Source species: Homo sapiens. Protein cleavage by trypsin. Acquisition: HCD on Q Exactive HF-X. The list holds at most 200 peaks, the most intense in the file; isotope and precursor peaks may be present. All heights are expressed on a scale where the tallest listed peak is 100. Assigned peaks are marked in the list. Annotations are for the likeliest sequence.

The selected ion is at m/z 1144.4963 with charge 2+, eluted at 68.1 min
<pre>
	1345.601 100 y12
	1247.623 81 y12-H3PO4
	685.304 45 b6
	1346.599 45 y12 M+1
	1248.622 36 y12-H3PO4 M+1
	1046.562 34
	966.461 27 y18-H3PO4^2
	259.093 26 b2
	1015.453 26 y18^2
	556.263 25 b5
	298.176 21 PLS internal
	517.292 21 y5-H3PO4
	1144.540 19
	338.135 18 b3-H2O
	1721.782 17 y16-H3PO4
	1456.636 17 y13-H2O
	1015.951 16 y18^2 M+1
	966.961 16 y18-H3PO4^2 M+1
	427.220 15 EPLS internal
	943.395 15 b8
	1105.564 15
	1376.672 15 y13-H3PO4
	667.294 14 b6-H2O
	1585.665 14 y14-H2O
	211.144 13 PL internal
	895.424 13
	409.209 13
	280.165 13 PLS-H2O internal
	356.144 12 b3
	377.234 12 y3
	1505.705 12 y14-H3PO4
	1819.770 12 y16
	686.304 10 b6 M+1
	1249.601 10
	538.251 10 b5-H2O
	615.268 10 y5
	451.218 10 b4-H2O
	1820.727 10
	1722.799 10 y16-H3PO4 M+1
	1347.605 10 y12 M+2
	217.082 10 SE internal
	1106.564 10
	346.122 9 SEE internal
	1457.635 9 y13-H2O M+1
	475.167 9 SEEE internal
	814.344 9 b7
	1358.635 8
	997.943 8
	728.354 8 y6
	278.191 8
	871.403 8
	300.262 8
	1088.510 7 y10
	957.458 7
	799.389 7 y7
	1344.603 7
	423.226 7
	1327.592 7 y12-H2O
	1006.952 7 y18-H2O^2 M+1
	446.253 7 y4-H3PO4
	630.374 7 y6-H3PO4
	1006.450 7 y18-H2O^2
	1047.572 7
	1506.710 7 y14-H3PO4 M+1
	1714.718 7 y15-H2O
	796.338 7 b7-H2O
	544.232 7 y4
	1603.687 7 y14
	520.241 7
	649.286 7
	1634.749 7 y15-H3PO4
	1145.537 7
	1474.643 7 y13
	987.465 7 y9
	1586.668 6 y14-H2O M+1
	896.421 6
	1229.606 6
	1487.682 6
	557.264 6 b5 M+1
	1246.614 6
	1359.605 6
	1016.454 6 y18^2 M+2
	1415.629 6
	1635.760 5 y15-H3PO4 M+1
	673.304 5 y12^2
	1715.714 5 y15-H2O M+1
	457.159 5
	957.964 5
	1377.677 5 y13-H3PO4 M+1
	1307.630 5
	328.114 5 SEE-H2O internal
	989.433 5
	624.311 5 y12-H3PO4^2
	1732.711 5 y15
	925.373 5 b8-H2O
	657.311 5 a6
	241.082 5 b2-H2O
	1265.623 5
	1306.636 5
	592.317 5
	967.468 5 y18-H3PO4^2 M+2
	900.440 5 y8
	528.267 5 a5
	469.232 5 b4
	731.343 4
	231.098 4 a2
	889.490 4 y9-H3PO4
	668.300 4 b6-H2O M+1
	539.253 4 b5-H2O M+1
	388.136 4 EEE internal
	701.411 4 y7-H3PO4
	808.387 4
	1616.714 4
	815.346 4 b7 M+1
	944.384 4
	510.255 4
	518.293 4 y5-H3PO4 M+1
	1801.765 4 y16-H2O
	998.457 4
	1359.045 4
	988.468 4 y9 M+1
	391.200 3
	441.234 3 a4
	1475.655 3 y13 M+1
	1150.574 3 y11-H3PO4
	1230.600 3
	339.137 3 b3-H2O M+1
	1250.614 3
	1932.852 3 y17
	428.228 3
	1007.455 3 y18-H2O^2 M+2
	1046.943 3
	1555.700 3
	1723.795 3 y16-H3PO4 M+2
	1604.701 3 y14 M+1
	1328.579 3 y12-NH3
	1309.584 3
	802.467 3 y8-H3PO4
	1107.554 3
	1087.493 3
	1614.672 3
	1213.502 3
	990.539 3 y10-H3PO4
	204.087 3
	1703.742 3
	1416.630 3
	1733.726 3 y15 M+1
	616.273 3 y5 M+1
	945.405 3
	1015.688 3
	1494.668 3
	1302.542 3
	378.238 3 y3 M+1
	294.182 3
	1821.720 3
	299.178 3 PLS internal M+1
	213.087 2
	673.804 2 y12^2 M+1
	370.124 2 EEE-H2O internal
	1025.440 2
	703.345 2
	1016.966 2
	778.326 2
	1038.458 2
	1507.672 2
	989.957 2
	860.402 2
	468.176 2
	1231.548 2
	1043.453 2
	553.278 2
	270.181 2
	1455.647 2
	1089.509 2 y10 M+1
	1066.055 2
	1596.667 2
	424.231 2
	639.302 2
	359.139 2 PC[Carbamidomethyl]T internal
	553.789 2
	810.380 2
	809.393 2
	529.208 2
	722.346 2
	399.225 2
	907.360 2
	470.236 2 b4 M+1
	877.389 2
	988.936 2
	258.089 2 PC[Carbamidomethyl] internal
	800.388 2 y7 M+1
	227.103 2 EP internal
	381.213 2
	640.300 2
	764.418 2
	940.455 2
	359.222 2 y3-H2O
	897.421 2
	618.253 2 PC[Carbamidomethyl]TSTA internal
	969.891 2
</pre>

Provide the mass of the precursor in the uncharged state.
First m/z − 1.00728, then × 2: 2286.978 Da.

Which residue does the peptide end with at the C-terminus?
Lysine, symbol K.

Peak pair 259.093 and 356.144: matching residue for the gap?
That is a gap of 97.051, so it matches proline (P) (residue mass 97.053).

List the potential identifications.
EEPLSEEEPC[Carbamidomethyl]TSTAIAS[Phospho]PEK[Label:2H(4)]
Estimated confidence: confident, 99%
Alternatives: none found

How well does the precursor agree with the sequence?
The calculated m/z comes out at 1144.4949, for an error of +1.2 ppm.

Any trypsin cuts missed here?
None.